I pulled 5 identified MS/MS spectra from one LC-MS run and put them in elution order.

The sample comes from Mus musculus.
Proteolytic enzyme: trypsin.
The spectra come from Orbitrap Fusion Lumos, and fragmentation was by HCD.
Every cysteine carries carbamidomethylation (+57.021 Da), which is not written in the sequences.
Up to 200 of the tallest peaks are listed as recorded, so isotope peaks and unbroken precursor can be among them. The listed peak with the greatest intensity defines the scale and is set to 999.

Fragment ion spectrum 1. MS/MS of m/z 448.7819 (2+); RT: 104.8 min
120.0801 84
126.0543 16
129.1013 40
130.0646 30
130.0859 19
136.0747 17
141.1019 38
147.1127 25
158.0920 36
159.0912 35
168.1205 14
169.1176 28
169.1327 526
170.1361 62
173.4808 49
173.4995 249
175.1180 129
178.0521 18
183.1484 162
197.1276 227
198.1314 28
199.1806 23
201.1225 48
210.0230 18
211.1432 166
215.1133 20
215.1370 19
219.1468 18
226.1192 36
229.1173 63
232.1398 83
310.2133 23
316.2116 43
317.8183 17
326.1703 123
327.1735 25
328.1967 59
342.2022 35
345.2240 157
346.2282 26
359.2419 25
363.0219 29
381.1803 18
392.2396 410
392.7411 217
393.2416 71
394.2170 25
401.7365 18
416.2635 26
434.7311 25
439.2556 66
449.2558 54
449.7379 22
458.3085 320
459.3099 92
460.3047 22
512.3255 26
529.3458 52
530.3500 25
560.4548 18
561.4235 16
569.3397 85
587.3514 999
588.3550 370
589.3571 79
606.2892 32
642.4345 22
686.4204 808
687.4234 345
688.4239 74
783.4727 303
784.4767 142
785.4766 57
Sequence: LPVEILGR
Estimated confidence: firm, 99%
Labelled peaks:
ion	m/z
y5	587.3514
y6	686.4204
int PV-CO	169.1327
y7^2	392.2396
y5 isotope	588.3550
y6 isotope	687.4234
y4	458.3085
y7	783.4727
int PV	197.1276
y7^2 isotope	392.7411
b2	211.1432
a2	183.1484
y3	345.2240
y7 isotope	784.4767
y1	175.1180
int PVE	326.1703
y4 isotope	459.3099
y5-H2O	569.3397
y2	232.1398
y5 2nd isotope	589.3571
y6 2nd isotope	688.4239
y7^2 2nd isotope	393.2416
b4	439.2556
int VE	229.1173
int PV-CO isotope	170.1361
y3-NH3	328.1967
y7 2nd isotope	785.4766
int VE-CO	201.1225
y1-NH3	158.0920
int VEI	342.2022
int PV isotope	198.1314
y3 isotope	346.2282
int PVE isotope	327.1735
b3	310.2133
y2-NH3	215.1133

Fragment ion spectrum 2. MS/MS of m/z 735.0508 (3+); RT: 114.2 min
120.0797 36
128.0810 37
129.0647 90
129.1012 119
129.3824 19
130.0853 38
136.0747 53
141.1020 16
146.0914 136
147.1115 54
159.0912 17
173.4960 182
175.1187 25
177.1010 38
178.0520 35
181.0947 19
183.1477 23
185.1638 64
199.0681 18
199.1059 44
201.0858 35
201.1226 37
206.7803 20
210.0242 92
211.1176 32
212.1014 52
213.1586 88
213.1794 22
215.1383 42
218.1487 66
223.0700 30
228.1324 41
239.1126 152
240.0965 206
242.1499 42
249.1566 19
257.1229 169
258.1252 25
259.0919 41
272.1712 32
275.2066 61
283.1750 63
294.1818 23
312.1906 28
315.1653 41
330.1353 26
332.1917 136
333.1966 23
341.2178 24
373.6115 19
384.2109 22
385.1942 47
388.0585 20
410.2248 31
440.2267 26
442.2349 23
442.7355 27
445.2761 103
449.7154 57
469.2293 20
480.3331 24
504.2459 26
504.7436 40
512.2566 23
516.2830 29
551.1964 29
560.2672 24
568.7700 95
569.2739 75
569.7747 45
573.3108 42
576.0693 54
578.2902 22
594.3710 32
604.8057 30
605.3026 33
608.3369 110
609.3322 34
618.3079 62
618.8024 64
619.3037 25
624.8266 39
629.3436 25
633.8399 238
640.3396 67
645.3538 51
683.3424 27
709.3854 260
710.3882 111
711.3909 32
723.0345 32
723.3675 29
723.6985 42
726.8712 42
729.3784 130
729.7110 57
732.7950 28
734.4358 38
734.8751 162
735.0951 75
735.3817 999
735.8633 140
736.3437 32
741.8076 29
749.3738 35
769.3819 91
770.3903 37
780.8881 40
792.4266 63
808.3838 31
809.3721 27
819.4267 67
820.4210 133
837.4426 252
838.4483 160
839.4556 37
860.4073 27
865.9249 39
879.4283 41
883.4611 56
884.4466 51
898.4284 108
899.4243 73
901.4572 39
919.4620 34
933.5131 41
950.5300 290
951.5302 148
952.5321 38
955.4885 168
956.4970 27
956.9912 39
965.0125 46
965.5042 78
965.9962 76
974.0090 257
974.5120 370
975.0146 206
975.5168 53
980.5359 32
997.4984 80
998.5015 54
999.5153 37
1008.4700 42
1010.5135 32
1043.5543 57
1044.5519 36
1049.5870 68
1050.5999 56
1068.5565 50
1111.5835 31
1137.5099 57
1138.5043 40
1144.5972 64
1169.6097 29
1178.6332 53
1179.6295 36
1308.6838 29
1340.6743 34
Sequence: QQPGKGTQAEEVLQTYLNAK
Estimated confidence: firm, 99%
Labelled peaks:
ion	m/z
y18^2 isotope	974.5120
y8	950.5300
y6	709.3854
y18^2	974.0090
y7	837.4426
y18^2 2nd isotope	975.0146
b2-NH3	240.0965
b2	257.1229
y7 isotope	838.4483
b2-H2O	239.1126
y8 isotope	951.5302
y3	332.1917
y7-NH3	820.4210
precursor-NH3^3	729.3784
y1-H2O	129.1012
y6 isotope	710.3882
y5	608.3369
y4	445.2761
b11-H2O^2	568.7700
int VL	213.1586
y18-NH3^2	965.5042
b11-H2O^2 isotope	569.2739
y9	1049.5870
y7-H2O	819.4267
y2	218.1487
int VL-CO	185.1638
int PGK	283.1750
b12-H2O^2	618.3079
b11-NH3	1137.5099
precursor-NH3^3 isotope	729.7110
y1	147.1115
imm Y	136.0747
y10	1178.6332
y18^2 3rd isotope	975.5168
y18-H2O^2	965.0125
b11-H2O^2 2nd isotope	569.7747
b10-NH3	1008.4700
int LQ	242.1499
int LN	228.1324
y3-NH3	315.1653
int EE	259.0919
b9-NH3	879.4283
b10-NH3^2	504.7436
b11-NH3 isotope	1138.5043
y1-NH3	130.0853
y8 2nd isotope	952.5321
y7 2nd isotope	839.4556
y2-NH3	201.1226
y10 isotope	1179.6295
int AE	201.0858
y6 2nd isotope	711.3909
b8-NH3	808.3838
y7-H2O^2	410.2248
b10-H2O^2	504.2459
b2 isotope	258.1252
int VLQ	341.2178
y3 isotope	333.1966

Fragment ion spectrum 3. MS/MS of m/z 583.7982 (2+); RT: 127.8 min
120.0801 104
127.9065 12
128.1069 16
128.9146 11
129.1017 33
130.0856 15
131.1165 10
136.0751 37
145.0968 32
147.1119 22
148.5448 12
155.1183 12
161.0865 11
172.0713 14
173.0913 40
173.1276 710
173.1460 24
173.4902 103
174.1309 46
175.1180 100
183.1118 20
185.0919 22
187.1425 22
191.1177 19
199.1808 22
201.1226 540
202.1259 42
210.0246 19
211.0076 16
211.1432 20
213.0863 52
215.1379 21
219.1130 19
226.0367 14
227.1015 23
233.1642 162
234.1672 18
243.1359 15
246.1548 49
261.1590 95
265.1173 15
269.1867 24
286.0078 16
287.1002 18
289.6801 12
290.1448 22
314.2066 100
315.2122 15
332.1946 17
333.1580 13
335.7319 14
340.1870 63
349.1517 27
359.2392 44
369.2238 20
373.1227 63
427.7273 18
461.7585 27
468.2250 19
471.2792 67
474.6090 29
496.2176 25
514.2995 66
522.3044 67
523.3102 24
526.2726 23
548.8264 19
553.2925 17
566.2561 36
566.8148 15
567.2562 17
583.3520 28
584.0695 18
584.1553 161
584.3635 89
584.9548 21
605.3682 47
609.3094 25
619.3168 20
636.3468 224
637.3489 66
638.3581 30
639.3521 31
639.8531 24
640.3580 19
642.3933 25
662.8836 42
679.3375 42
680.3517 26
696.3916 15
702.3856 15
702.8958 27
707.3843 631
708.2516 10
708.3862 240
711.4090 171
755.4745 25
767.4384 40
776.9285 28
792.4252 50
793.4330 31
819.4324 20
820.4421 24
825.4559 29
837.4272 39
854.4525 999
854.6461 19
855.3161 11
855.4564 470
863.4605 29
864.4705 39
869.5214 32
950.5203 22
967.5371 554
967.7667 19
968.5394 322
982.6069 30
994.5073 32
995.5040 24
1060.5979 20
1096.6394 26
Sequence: TAMALLFEDR
Estimated confidence: good, 90%
Labelled peaks:
ion	m/z
imm F	120.0801
y1	175.1180
y6	792.4252
y5	679.3375
b2	173.0913
y4	566.2561
a2	145.0968
y8	994.5073
y6 isotope	793.4330
y7	863.4605
y8 isotope	995.5040
y2	290.1448
y4 isotope	567.2562
Probably mixed in: SIIFANYIAR [z=2] - b2 201.1226, y2 246.1548, b3 314.2066, y3 359.2392, y4 522.3044, y5 636.3468, y6 707.3843, y7 854.4525, y8 967.5371

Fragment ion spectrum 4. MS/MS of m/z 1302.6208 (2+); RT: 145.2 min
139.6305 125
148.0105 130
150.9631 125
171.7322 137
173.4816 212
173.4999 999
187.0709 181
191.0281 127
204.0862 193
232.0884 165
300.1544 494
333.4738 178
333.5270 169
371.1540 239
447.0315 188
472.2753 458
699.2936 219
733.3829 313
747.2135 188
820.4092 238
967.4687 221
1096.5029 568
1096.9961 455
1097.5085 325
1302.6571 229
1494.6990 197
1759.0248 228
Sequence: EGLLPASDQEAGGPSDIFSSSSPLDK
Estimated confidence: good, 90%
Labelled peaks:
ion	m/z
y22^2	1096.5029
b3	300.1544
y4	472.2753
y22^2 isotope	1096.9961
int PASD	371.1540
y8	820.4092
y9	967.4687
b2	187.0709

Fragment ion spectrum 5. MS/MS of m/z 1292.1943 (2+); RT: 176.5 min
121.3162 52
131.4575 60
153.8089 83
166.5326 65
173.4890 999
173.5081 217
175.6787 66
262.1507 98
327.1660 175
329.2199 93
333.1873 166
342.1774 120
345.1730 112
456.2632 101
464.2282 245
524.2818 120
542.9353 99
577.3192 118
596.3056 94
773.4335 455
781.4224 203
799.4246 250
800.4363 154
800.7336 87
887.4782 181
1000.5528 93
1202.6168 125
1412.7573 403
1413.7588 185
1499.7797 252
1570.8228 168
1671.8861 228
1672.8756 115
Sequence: SVASIGGNIITASPISDLNPVLMASR
Estimated confidence: firm, 99%
Labelled peaks:
ion	m/z
y7	773.4335
y13	1412.7573
y14	1499.7797
b9	799.4246
y4	464.2282
y16	1671.8861
b9-H2O	781.4224
y13 isotope	1413.7588
y8	887.4782
b4-H2O	327.1660
y15	1570.8228
y3	333.1873
y11	1202.6168
int IGGN	342.1774
y5	577.3192
y16 isotope	1672.8756
b4	345.1730
y2	262.1507
y9	1000.5528